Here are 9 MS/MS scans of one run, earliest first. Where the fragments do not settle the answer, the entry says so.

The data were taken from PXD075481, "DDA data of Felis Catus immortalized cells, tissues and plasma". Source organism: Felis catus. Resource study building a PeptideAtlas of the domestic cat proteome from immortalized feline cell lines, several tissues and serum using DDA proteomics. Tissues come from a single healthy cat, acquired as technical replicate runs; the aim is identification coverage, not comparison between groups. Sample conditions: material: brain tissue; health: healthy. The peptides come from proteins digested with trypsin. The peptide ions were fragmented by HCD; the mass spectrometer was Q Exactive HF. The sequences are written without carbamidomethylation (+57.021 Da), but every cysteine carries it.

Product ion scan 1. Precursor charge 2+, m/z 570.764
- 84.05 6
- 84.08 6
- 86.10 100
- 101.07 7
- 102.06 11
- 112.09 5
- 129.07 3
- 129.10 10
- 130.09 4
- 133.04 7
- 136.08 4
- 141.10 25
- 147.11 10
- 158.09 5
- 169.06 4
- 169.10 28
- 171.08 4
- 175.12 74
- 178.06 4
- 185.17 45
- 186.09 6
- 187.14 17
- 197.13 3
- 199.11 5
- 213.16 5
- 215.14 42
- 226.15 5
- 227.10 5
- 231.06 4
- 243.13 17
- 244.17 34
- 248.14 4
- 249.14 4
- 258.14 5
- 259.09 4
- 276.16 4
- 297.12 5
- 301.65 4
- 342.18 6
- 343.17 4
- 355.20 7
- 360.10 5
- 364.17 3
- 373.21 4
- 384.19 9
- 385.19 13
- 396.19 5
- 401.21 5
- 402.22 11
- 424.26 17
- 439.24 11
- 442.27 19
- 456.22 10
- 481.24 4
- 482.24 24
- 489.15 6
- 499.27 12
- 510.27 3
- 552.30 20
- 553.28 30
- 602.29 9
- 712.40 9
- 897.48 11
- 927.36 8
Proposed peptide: TLCSSDLGCK 0.50; alternatively anything else 0.50
Fragment assignments:
  86.10 imm L/I
  215.14 b2
  187.14 a2
  147.11 y1
  129.10 y1-H2O
  133.04 imm C(cam)
  84.08 imm K-NH3
  130.09 y1-NH3
  197.13 b2-H2O
  364.17 y3

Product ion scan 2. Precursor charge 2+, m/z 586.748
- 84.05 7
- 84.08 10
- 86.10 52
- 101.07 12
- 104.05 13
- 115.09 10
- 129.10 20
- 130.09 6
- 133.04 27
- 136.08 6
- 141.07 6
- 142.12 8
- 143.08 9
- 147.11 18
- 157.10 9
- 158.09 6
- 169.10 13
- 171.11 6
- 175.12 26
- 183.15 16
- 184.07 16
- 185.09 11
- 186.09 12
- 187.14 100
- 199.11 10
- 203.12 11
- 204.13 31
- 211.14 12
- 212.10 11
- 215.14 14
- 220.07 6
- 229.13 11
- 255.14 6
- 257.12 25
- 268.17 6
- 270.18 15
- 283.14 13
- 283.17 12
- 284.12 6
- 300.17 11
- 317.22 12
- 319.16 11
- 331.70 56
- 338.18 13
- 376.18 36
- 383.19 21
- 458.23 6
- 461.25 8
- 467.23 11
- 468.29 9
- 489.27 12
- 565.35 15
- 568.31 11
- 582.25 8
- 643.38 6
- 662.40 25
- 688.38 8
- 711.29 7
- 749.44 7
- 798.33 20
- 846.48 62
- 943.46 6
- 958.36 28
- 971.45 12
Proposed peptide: TLCSEDEYR 0.99
Explained intensity: 31%
Protein's organism: Felis catus
Order not fixed by the main ion series: T1-L2, S4-E5
Fragment assignments:
  187.14 a2
  86.10 imm L/I
  958.36 y7
  133.04 imm C(cam)
  175.12 y1
  798.33 y6
  215.14 b2
  338.18 y2
  467.23 y3
  582.25 y4
  84.05 imm E-H2O
  136.08 imm Y
  158.09 y1-NH3
Probable co-eluting peptide: AAGGAPSPPPPVR (2+), giving b2 143.08, b4 257.12, y5 565.35, y6 662.40, y8 846.48

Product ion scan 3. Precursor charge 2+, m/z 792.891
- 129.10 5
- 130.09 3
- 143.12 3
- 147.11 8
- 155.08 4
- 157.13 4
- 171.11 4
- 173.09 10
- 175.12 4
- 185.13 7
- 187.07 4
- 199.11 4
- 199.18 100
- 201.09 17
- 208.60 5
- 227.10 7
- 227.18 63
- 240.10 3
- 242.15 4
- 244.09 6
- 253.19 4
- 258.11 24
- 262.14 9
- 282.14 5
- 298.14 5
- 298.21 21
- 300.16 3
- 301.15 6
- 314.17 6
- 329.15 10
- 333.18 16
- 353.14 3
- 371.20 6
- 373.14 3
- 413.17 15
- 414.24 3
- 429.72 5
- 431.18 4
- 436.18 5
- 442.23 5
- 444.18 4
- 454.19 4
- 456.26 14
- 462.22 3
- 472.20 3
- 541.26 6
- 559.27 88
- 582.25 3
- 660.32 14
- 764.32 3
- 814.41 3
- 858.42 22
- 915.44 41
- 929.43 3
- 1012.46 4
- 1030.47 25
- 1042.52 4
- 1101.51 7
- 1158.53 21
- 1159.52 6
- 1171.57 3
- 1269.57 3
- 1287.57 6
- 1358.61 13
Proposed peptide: VADQELDQETPPSR 0.90
Explained intensity: 5%
Protein's organism: Felis catus
Order not fixed by the main ion series: V1-A2, D3-Q4, Q8-T10, P11-S13
Fragment assignments:
  456.26 y4
  1042.52 y9
  171.11 b2
  175.12 y1
  929.43 y8
  814.41 y7
  143.12 a2
  1171.57 y10

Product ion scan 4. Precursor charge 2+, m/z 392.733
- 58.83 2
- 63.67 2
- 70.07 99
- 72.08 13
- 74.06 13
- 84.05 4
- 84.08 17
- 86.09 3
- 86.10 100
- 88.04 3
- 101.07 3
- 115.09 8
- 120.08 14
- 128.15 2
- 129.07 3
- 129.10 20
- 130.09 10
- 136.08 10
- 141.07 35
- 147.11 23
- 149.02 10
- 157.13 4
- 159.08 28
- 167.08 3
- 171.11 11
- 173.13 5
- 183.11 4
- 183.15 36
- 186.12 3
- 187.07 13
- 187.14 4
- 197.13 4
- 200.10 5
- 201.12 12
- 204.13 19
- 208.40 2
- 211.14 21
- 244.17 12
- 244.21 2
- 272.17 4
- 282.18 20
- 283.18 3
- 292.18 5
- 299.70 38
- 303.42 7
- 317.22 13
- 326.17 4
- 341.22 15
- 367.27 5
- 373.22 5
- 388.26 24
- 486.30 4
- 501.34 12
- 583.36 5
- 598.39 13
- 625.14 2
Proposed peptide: ADPLALGK 0.99
Explained intensity: 69%
Protein's organism: Felis catus
Order not fixed by the main ion series: A1-D2
Fragment assignments:
  86.10 imm L/I
  70.07 imm P
  299.70 y6 2+
  183.15 PL-CO internal
  159.08 a2
  388.26 y4
  147.11 y1
  211.14 PL internal
  282.18 PLA internal
  129.10 y1-H2O
  204.13 y2
  84.08 imm K-NH3
  598.39 y6
  317.22 y3
  187.07 b2
  501.34 y5
  171.11 LG internal
  130.09 y1-NH3
  326.17 DPL internal
  88.04 imm D
  186.12 y2-H2O

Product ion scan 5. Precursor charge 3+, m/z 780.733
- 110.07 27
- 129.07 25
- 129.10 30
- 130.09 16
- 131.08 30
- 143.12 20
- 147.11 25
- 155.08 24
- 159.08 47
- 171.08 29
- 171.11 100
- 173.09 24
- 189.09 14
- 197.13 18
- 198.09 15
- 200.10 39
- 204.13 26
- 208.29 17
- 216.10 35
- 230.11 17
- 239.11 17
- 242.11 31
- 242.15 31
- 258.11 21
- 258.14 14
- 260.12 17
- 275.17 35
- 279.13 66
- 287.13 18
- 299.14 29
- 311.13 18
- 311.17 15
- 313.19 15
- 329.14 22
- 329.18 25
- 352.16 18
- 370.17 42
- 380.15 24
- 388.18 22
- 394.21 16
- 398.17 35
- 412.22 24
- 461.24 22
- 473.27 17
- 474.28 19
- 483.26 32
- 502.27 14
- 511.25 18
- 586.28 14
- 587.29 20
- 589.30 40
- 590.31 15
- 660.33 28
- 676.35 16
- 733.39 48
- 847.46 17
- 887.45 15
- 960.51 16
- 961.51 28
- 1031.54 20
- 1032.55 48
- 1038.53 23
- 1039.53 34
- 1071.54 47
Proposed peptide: LGASTSAVATHTTAPSGGLAGAGEAGK 0.90
Explained intensity: 46%
Protein's organism: Felis catus
Order not fixed by the main ion series: L1-G2, T5-A14, P15-S16, G17-L19, G21-A22, G23-E24
Fragment assignments:
  171.11 b2
  1071.54 y13
  589.30 y7
  200.10 AGA internal
  275.17 y3
  216.10 GAS internal
  483.26 PSGGLA internal
  242.11 PSG internal
  242.15 b3
  129.10 y1-H2O
  299.14 PSGG internal
  660.33 y8
  110.07 imm H
  204.13 y2
  329.18 b4
  147.11 y1
  412.22 b5-H2O
  461.24 y5
  329.14 AGEA internal
  258.11 AGE internal
  143.12 a2
  260.12 AST internal
  130.09 y1-NH3
  198.09 GAS-H2O internal
  311.17 b4-H2O
  887.45 y11
  258.14 y3-NH3

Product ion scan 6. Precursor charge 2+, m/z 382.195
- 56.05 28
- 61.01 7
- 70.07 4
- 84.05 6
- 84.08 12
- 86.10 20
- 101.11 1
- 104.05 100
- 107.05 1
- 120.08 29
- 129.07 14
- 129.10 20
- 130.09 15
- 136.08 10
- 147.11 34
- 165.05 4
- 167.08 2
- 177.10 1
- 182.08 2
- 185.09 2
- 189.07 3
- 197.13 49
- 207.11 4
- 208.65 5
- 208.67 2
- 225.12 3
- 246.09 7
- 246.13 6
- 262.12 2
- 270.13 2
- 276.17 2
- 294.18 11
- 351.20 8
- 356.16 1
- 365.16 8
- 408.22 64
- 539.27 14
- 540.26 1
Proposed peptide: (-17.03)-QIMGGFK 0.99
Explained intensity: 81%
Protein's organism: Felis catus
Order not fixed by the main ion series: Q1-I2
Fragment assignments:
  104.05 imm M
  408.22 y4
  197.13 a2
  147.11 y1
  120.08 imm F
  129.10 y1-H2O
  86.10 imm L/I
  130.09 y1-NH3
  539.27 y5
  84.08 imm K-NH3
  294.18 y2
  351.20 y3
  246.09 MGG internal
  84.05 a1
  207.11 b2-H2O
  189.07 MG internal
  225.12 b2
  276.17 y2-H2O
  270.13 y5 2+
  262.12 GGF internal
  101.11 imm K
  356.16 b3

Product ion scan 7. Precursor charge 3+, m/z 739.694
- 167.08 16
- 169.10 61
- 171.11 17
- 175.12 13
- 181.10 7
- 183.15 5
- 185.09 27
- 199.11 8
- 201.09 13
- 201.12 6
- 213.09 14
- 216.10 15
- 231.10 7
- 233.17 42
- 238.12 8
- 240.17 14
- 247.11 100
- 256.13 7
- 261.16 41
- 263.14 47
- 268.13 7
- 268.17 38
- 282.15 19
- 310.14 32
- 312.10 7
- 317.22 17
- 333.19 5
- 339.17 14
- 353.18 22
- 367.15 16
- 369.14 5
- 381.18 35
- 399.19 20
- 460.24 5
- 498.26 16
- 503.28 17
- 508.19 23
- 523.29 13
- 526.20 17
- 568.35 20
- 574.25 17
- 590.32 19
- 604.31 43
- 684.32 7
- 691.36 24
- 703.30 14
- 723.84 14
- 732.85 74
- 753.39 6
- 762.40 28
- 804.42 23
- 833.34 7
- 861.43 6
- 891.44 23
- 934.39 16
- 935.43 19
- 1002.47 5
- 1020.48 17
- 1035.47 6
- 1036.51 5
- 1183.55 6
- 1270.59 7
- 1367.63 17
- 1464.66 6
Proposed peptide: ETPAVPSAPPSYEEATSGEGLK 0.99
Explained intensity: 45%
Protein's organism: Felis catus
Order not fixed by the main ion series: E1-T2, P3-A4, P6-A8, G18-E19, G20-K22
Fragment assignments:
  732.85 y14 2+
  268.17 PAV internal
  381.18 b4-H2O
  310.14 b3-H2O
  762.40 y8
  691.36 y7
  891.44 y9
  353.18 PSAP internal
  399.19 b4
  282.15 PPS internal
  590.32 y6
  317.22 y3
  574.25 PPSYE internal
  503.28 y5
  1367.63 y13
  1020.48 y10
  498.26 b5
  213.09 b2-H2O
  703.30 PPSYEE internal
  723.84 y14-H2O 2+
  523.29 PAVPSA internal
  238.12 PSA-H2O internal
  256.13 PSA internal
  1270.59 y12
  231.10 b2
  684.32 y13 2+
  753.39 b8
  1183.55 y11
  1464.66 y14
  1002.47 y10-H2O

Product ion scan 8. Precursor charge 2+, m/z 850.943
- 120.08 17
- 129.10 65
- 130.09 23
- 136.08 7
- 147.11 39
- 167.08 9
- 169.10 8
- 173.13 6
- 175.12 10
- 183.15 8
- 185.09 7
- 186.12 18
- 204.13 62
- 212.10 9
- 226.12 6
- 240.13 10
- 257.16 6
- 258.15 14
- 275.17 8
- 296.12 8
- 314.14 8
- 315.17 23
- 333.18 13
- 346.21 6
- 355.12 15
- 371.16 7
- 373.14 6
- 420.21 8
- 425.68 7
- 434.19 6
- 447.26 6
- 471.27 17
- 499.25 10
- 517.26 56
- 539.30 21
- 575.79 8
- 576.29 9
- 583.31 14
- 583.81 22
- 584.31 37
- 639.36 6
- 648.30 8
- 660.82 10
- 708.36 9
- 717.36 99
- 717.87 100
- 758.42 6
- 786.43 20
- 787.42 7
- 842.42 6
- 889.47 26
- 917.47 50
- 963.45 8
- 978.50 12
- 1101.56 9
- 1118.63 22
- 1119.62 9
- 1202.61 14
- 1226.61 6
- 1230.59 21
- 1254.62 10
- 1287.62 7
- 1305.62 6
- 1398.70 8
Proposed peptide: AATSRYTLNFETAQK 0.90
Explained intensity: 27%
Protein's organism: Felis catus
Order not fixed by the main ion series: A1-N9
Fragment assignments:
  129.10 y1-H2O
  517.26 y9-H2O 2+
  147.11 y1
  130.09 y1-NH3
  120.08 imm F
  258.15 y2-NH3
  978.50 b9
  1254.62 b11
  576.29 y5
  275.17 y2
  136.08 imm Y
  842.42 precursor-NH3 2+
  447.26 y4
  346.21 y3
  257.16 y2-H2O
  1226.61 a11
  226.12 b3-H2O

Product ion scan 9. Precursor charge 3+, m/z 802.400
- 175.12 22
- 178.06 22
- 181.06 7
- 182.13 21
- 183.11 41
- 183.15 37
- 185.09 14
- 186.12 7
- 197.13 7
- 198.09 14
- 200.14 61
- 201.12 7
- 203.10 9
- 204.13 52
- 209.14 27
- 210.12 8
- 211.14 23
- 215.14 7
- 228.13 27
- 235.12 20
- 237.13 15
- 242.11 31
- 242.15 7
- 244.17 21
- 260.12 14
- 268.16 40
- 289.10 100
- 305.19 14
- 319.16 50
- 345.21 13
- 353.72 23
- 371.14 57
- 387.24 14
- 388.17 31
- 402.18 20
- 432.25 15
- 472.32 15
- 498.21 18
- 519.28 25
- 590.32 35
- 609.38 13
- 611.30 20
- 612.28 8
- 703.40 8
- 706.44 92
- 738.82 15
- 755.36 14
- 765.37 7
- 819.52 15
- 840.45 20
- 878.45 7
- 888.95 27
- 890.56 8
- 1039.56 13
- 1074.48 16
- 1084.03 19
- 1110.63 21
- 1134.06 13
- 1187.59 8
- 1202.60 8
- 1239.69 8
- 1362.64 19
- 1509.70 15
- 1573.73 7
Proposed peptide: QVCQLPGLFCYAQHIASIDGK 0.99
Explained intensity: 44%
Protein's organism: Felis catus
Order not fixed by the main ion series: Q1-V2, Q4-L5, P6-L8, A12-Q13, G20-K21
Fragment assignments:
  200.14 a2
  371.14 b3-NH3
  204.13 y2
  319.16 y3
  268.16 LPG internal
  590.32 y6
  388.17 b3
  888.95 y16 2+
  228.13 b2
  519.28 y5
  402.18 CQL internal
  611.30 b5-H2O
  840.45 y8
  1362.64 y12
  498.21 b4-H2O
  1509.70 y13
  432.25 y4
  755.36 y13 2+
  1039.56 y10
  1202.60 y11
  612.28 b5-NH3
  210.12 b2-H2O
  703.40 y7
  765.37 b7-H2O
  878.45 b8-H2O
  186.12 y2-H2O